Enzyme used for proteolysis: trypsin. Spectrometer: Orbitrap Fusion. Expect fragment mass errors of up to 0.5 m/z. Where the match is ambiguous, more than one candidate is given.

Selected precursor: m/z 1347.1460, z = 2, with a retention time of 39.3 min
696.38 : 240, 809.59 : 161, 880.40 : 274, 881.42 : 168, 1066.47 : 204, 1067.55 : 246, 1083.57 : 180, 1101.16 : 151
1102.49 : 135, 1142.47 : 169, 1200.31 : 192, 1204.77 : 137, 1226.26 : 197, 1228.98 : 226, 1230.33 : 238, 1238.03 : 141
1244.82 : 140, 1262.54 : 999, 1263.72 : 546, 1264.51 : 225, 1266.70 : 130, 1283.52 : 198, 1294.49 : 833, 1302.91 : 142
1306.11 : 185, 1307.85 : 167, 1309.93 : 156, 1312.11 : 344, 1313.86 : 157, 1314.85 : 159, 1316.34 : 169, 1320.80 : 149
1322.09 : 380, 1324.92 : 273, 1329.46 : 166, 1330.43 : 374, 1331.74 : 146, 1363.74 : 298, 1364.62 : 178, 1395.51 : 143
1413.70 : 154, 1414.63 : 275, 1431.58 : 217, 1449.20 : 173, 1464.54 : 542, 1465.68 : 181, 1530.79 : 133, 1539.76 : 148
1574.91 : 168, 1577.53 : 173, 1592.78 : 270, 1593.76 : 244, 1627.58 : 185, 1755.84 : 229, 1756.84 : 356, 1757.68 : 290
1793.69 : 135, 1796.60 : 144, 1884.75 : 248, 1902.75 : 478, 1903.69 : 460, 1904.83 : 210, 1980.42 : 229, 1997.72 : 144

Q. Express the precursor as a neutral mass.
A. 2692.277 Da, which is the difference m/z − 1.00728 multiplied by 2.

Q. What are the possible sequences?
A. FAEQTDVFYQTTPVWALGDEFTK
Conf.: 0.99

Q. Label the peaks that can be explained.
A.
696.38	y6
809.59	y7
880.40	y8
1066.47	y9
1262.54	y11
1363.74	y12
1464.54	y13
1592.78	y14
1755.84	y15
1902.75	y16
1238.03	y21^2
1330.43	b11
1431.58	b12
1627.58	b14
1884.75	b16
1997.72	b17
1083.57	b9-H2O
1413.70	b12-H2O
1414.63	b12-NH3
881.42	y8 13C
1263.72	y11 13C
1364.62	y12 13C
1465.68	y13 13C
1593.76	y14 13C
1903.69	y16 13C

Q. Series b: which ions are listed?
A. b11, b12, b14, b16 and b17.

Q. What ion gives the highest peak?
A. At m/z 1262.54: y11, corresponding to the last 11 residues (PVWALGDEFTK), charge 1+.

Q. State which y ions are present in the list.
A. y6, y7, y8, y9, y11, y12, y13, y14, y15, y16 and y21.